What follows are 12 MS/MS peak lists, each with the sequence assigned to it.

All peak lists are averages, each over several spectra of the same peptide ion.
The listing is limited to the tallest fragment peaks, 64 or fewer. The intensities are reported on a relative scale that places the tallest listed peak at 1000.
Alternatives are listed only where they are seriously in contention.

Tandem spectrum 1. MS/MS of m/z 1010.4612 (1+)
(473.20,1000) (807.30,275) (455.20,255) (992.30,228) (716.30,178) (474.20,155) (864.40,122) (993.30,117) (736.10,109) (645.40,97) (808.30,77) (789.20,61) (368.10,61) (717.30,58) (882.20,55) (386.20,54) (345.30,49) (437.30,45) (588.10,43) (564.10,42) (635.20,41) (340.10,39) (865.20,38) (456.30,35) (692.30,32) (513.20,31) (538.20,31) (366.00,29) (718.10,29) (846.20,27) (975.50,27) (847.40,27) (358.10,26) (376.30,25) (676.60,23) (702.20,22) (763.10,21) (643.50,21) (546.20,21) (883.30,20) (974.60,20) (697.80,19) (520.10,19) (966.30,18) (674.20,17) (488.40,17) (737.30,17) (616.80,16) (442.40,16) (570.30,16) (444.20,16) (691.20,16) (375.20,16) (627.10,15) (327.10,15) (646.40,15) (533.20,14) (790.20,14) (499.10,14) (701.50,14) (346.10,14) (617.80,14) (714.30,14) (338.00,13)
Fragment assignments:
473.20,y5
645.40,y7 +GD
716.30,y8 +A
736.10,b7
807.30,b8 +A
864.40,b9 +G
455.20,y5-H2O
992.30,parent-H2O
456.30,y5-H2O isotope
474.20,y5 isotope
646.40,y7 isotope
717.30,y8 isotope
808.30,b8 isotope
Sequence: YMAGDPTAGK (prob. 99%)
Bond coverage: 6 of 9
Source protein: PTS system glucose-specific EIICB component (ptsG, P69786)
Protein positions: 240-249

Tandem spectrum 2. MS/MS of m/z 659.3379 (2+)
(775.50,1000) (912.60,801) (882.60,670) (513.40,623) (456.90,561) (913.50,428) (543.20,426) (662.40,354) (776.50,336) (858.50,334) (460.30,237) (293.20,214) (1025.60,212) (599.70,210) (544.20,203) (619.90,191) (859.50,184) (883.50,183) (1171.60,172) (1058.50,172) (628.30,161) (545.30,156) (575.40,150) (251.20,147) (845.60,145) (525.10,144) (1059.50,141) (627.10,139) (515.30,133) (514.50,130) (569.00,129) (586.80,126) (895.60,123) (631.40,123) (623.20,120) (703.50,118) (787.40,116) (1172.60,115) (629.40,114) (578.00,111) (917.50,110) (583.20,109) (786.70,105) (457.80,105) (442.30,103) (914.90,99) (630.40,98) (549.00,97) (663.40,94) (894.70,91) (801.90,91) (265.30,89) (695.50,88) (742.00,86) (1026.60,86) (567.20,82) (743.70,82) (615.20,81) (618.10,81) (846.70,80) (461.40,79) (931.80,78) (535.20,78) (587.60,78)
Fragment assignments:
460.30,y4
575.40,y5 +D
662.40,y6 +S
775.50,y7 +I
912.60,y8 +H
456.90,y8 2+
1025.60,y9 +I
513.40,y9 2+
578.00,y10 2+ +E
293.20,b2 +YE
543.20,b4 +IH
858.50,b7 +ISD
1058.50,b9 +EA
1171.60,b10 +L
442.30,y4-H2O
515.30,a4
461.40,y4 isotope
544.20,b4 isotope
663.40,y6 isotope
776.50,y7 isotope
859.50,b7 isotope
913.50,y8 isotope
1026.60,y9 isotope
1059.50,b9 isotope
1172.60,b10 isotope
Sequence: YEIHISDEALK (prob. 99%)
Bond coverage: 9 of 10
Source protein: Chaperone protein ClpB (clpB, P63284)
Protein positions: 791-801

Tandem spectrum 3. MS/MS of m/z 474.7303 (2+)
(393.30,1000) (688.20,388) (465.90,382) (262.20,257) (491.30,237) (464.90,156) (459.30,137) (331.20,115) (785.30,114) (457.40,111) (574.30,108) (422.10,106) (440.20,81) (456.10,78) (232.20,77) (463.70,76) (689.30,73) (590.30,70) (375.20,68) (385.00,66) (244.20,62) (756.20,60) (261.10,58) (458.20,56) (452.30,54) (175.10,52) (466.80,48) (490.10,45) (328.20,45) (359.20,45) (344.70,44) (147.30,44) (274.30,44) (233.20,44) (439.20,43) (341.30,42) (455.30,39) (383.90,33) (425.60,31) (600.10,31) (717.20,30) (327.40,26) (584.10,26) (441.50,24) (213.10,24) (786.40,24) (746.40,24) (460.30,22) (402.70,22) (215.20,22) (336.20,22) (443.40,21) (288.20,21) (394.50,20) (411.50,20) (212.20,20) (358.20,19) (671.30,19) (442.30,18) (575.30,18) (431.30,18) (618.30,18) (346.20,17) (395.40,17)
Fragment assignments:
175.10,y1 +R
232.20,y2 +G
331.20,y3 +V
459.30,y4 +Q
574.30,y5 +D
688.20,y6 +N
344.70,y6 2+
785.30,y7 +P
393.30,y7 2+
261.10,b2 +YP
375.20,b3 +N
490.10,b4 +D
618.30,b5 +Q
215.20,y2-NH3
590.30,a5
465.90,parent-H2O 2+
460.30,y4 isotope
575.30,y5 isotope
786.40,y7 isotope
Sequence: YPNDQVGR (prob. 99%)
Bond coverage: 7 of 7
Source protein: Hydrogenase-1 large chain (hyaB, P0ACD8)
Protein positions: 356-363

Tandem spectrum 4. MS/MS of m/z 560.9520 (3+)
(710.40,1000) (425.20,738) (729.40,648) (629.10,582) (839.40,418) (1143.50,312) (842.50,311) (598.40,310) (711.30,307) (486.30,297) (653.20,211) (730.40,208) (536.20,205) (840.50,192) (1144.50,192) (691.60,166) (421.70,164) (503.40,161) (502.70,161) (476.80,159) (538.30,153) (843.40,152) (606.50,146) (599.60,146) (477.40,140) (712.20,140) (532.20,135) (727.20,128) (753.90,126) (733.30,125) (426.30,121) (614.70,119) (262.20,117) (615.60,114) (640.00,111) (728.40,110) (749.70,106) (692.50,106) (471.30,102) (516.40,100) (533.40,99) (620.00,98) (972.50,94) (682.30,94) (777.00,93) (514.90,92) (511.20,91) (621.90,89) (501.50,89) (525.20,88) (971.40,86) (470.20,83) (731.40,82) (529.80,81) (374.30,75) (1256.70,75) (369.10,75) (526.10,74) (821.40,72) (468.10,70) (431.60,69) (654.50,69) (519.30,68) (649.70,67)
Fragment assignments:
262.20,y2 +SR
425.20,y3 +Y
538.30,y4 +I
653.20,y5 +D
710.40,y6 +G
839.40,y7 +E
476.80,y8 2+ +L
606.50,y10 2+ +QM
691.60,y12 2+ +GL
470.20,b4
598.40,b5 +Q
729.40,b6 +M
842.50,b7 +L
421.70,b7 2+
971.40,b8 +E
486.30,b8 2+
514.90,b9 2+ +G
1143.50,b10 +D
1256.70,b11 +I
629.10,b11 2+
753.90,b13 2+ +YS
821.40,y7-H2O
620.00,b11-H2O 2+
426.30,y3 isotope
599.60,b5 isotope
711.30,y6 isotope
730.40,b6 isotope
840.50,y7 isotope
843.40,b7 isotope
1144.50,b10 isotope
Sequence: WLGLQMLEGDIYSR (prob. 99%)
Bond coverage: 11 of 13
Source protein: Fe(2+) transporter FeoB (feoB, P33650)
Protein positions: 203-216

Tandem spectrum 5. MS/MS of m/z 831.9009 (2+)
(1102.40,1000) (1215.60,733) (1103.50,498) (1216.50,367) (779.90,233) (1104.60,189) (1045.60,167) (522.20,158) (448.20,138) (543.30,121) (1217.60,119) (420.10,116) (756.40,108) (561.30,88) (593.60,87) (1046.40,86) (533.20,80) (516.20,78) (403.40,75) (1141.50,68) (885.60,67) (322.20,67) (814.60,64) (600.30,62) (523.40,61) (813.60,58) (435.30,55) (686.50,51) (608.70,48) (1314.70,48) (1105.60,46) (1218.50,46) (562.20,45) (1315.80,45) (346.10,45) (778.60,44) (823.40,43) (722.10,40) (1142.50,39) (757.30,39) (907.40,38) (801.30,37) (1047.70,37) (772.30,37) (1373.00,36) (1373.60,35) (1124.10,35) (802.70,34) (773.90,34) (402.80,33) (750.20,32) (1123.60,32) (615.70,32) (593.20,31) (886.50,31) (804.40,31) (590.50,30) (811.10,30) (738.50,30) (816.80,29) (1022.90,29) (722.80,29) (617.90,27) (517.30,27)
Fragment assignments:
322.20,y2 +FR
435.30,y3 +I
522.20,y4 +S
593.20,y5 +A
756.40,y6 +Y
1045.60,y8 +C[Carbamidomethyl]E
1102.40,y9 +G
1215.60,y10 +I
1314.70,y11 +V
686.50,y12 2+ +G
448.20,b5
561.30,b6 +I
907.40,b9 +GC[Carbamidomethyl]E
1141.50,b11 +YA
543.30,b6-H2O
600.30,b7-H2O
1123.60,b11-H2O
420.10,a5
757.30,y6 isotope
1046.40,y8 isotope
1103.50,y9 isotope
1142.50,b11 isotope
1216.50,y10 isotope
1315.80,y11 isotope
Sequence: YGAGVIGC[Carbamidomethyl]EYASIFR (prob. 99%)
Bond coverage: 10 of 14
Source protein: Soluble pyridine nucleotide transhydrogenase (sthA, P27306)
Protein positions: 182-196

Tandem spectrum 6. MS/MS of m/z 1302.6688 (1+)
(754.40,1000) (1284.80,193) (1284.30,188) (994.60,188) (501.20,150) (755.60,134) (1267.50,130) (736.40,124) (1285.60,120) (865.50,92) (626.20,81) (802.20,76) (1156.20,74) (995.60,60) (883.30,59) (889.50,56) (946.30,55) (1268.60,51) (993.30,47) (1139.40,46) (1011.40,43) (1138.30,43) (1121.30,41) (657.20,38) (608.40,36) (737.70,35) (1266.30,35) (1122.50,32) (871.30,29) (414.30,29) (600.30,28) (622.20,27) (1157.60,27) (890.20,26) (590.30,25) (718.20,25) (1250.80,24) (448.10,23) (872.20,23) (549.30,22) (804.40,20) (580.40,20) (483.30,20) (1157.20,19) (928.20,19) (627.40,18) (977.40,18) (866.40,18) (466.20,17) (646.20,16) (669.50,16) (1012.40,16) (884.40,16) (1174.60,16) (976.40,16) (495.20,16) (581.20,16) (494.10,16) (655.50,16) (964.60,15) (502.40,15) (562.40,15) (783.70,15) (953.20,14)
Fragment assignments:
501.20,y5
657.20,y7 +GV
754.40,y8 +P
883.30,y9 +E
1011.40,y10 +Q
736.40,y8-H2O
502.40,y5 isotope
755.60,y8 isotope
884.40,y9 isotope
1012.40,y10 isotope
Sequence: YQQEPGVSGPLK (prob. 99%)
Bond coverage: 5 of 11
Source protein: Glucose-1-phosphatase (agp, P19926)
Protein positions: 215-226

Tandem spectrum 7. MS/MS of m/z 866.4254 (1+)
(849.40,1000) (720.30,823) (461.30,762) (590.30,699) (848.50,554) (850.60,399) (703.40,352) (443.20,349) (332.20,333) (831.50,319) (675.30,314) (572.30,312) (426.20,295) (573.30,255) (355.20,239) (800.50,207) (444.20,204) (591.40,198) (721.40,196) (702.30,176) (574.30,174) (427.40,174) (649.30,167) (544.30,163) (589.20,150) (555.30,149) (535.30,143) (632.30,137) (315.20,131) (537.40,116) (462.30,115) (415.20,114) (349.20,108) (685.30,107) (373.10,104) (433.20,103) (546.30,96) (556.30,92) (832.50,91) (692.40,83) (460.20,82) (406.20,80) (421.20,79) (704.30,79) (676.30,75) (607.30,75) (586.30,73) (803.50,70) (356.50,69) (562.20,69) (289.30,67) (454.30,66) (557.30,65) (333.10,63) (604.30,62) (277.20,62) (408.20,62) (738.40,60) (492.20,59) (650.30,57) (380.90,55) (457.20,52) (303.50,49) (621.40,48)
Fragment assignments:
332.20,y3 +NAK
461.30,y4 +E
590.30,y5 +E
703.40,y6 +L
535.30,b4
649.30,b5 +N
720.30,b6 +A
315.20,y3-NH3
443.20,y4-H2O
572.30,y5-H2O
685.30,y6-H2O
702.30,b6-H2O
692.40,a6
848.50,parent-H2O
849.40,parent-NH3
462.30,y4 isotope
591.40,y5 isotope
650.30,b5 isotope
704.30,y6 isotope
721.40,b6 isotope
Sequence: YLEENAK (prob. 99%)
Bond coverage: 6 of 6
Source protein: FKBP-type 22 kDa peptidyl-prolyl cis-trans isomerase (fklB, P0A9L3)
Protein positions: 87-93

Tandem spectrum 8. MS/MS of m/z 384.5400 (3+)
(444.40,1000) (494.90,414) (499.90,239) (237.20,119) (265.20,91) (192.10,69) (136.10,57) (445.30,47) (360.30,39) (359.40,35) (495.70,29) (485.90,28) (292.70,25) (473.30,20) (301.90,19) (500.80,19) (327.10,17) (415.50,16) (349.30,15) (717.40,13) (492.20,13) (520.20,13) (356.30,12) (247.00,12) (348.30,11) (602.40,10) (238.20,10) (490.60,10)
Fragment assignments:
360.30,y3 +GRK
359.40,y6 2+ +DEI
444.40,y8 2+ +GI
494.90,y9 2+ +T
265.20,b2 +YT
292.70,y5-H2O 2+
485.90,y9-H2O 2+
237.20,a2 or y4 2+
Sequence: YTGIDEIGRK (prob. 99%)
Bond coverage: 4 of 9
Source protein: Inosine/xanthosine triphosphatase (yjjX, P39411)
Protein positions: 127-136

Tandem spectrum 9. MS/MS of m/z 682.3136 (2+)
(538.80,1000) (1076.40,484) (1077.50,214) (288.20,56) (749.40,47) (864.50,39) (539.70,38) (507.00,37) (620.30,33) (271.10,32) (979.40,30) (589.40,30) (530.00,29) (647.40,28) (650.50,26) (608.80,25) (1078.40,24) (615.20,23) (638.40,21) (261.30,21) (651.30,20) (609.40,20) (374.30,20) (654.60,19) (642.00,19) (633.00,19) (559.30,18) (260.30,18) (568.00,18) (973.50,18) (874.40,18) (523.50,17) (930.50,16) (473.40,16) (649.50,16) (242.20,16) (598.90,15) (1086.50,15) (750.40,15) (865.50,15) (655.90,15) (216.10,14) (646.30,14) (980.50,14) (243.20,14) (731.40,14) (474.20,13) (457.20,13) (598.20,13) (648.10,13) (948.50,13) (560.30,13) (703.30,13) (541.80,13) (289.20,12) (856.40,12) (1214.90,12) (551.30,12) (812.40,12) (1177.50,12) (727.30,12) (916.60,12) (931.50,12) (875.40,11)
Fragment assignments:
261.30,y2 +NK
620.30,y5 +M[Oxidation]VL
749.40,y6 +E
864.50,y7 +D
979.40,y8 +D
1076.40,y9 +P
538.80,y9 2+
589.40,y10 2+ +T
288.20,b2 +WT
615.20,b5 +PDD
530.00,y9-H2O 2+
271.10,b2-NH3
750.40,y6 isotope
865.50,y7 isotope
980.50,y8 isotope
1077.50,y9 isotope
Sequence: WTPDDEM[Oxidation]VLNK (prob. 99%)
Bond coverage: 7 of 10
Source protein: GTPase Era (era, P06616)
Protein positions: 101-111

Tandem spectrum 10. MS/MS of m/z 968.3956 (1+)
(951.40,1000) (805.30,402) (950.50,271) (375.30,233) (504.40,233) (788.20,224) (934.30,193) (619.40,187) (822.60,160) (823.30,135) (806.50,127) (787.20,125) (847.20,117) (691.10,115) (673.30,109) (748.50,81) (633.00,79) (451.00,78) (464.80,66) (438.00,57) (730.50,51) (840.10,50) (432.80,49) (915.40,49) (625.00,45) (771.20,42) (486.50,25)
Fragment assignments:
375.30,y3 +NNK
504.40,y4 +E
619.40,y5 +D
748.50,y6 +E
805.30,y7 +G
822.60,b7
950.50,parent-H2O
951.40,parent-NH3
Sequence: YGEDENNK (prob. 99%)
Bond coverage: 6 of 7
Source protein: L-fucose isomerase (fucI, P69922)
Protein positions: 240-247

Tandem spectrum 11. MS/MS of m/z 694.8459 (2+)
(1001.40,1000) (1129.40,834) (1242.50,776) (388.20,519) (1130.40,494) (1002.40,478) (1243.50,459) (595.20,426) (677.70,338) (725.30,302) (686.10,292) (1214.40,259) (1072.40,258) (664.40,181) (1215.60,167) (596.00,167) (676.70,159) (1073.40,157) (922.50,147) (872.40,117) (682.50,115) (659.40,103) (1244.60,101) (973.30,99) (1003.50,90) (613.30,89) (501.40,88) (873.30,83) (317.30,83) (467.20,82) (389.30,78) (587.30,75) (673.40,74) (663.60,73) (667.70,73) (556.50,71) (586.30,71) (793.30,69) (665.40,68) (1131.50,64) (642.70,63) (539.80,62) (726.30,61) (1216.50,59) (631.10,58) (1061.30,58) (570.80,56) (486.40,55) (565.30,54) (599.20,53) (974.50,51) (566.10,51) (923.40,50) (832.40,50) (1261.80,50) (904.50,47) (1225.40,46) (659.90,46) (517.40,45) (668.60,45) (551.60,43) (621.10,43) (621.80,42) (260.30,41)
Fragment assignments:
260.30,y2 +IK
317.30,y3 +G
388.20,y4 +A
517.40,y5 +E
664.40,y6 +F
793.30,y7 +E
922.50,y8 +E
539.80,y9 2+ +R
613.30,y10 2+ +F
467.20,b3 +YFR
725.30,b5 +EE
872.40,b6 +F
1001.40,b7 +E
501.40,b7 2+
1072.40,b8 +A
1129.40,b9 +G
1242.50,b10 +I
904.50,y8-H2O
686.10,parent-H2O 2+
389.30,y4 isotope
665.40,y6 isotope
726.30,b5 isotope
873.30,b6 isotope
923.40,y8 isotope
1002.40,b7 isotope
1073.40,b8 isotope
1130.40,b9 isotope
1243.50,b10 isotope
Sequence: YFREEFEAGIK (prob. 99%)
Bond coverage: 10 of 10
Source protein: NADH-quinone oxidoreductase subunit F (nuoF, P31979)
Protein positions: 414-424

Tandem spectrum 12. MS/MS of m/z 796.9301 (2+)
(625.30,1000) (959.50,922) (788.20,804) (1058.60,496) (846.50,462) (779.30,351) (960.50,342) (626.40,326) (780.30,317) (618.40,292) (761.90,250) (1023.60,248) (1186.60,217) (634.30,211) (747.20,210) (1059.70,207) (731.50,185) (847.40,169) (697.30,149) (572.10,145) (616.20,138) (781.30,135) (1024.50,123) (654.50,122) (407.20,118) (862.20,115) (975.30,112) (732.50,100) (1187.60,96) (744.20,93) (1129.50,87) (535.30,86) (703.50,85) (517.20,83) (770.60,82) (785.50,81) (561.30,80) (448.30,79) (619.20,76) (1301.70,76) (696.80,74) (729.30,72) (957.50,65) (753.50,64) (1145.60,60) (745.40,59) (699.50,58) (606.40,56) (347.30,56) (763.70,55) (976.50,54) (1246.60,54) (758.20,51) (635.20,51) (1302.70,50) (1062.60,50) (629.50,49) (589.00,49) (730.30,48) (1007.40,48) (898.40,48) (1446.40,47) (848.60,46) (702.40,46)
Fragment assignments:
347.30,y3 +TVK
448.30,y4 +T
561.30,y5 +L
618.40,y6 +G
731.50,y7 +I
846.50,y8 +D
959.50,y9 +I
1058.60,y10 +V
1186.60,y12 +GA
1301.70,y13 +D
407.20,b4
535.30,b6 +GA
634.30,b7 +V
1145.60,b12
1246.60,b13 +T
517.20,b6-H2O
616.20,b7-H2O
729.30,b8-H2O
957.50,b10-H2O
606.40,a7
788.20,parent-H2O 2+
635.20,b7 isotope
732.50,y7 isotope
847.40,y8 isotope
960.50,y9 isotope
1059.70,y10 isotope
1187.60,y12 isotope
1302.70,y13 isotope
Sequence: YGADGAVIDIGLTTVK (prob. 99%)
Bond coverage: 10 of 15
Source protein: Mechanosensing system component YbdG (ybdG, P0AAT4)
Protein positions: 213-228

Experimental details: The sample was obtained from Escherichia coli. Fragmentation type: CID. Fragment m/z values are accurate only to about 0.5.